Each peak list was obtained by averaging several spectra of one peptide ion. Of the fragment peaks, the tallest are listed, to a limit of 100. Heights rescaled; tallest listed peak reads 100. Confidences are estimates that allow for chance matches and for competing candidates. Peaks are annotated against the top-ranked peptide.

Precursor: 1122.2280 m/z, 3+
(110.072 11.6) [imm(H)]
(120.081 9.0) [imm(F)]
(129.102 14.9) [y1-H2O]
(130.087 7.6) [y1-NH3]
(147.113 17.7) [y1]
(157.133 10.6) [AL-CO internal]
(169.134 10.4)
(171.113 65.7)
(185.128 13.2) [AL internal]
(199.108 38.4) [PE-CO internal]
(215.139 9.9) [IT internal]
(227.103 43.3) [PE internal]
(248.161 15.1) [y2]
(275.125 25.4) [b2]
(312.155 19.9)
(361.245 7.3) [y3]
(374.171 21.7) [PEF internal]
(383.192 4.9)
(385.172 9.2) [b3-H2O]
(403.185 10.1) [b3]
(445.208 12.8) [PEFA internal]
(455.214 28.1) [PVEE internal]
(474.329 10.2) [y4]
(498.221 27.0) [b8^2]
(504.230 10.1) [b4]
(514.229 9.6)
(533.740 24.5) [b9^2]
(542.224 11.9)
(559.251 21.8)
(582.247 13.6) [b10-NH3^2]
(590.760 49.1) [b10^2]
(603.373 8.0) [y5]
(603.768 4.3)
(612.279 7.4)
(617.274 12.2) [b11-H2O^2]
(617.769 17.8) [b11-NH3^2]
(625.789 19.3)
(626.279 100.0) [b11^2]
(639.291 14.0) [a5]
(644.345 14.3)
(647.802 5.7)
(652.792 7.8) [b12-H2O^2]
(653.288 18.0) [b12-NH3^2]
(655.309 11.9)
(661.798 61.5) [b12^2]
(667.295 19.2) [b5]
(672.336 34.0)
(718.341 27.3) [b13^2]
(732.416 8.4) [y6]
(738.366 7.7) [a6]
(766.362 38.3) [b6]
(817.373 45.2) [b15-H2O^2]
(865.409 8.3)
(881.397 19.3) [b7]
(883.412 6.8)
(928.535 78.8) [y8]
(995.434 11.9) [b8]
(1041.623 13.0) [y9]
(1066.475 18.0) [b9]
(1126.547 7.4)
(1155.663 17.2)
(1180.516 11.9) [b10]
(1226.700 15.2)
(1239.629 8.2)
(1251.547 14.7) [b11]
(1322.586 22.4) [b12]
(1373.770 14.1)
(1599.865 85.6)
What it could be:
1. HHQTYVN[Deamidated]NANAALESLPEFAN[Deamidated]LPVEELITK: 0.85
2. HHQTYVNN[Deamidated]ANAALESLPEFAN[Deamidated]LPVEELITK: 0.15
PTMs: deamidation on N7 and deamidation on N21 | Chemical formula: C150H230N38O50 | Calculated monoisotopic mass: 3363.6623 Da | Share of listed intensity explained: 72%

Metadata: The sample was taken from Escherichia coli. MS2 fragmentation method: HCD.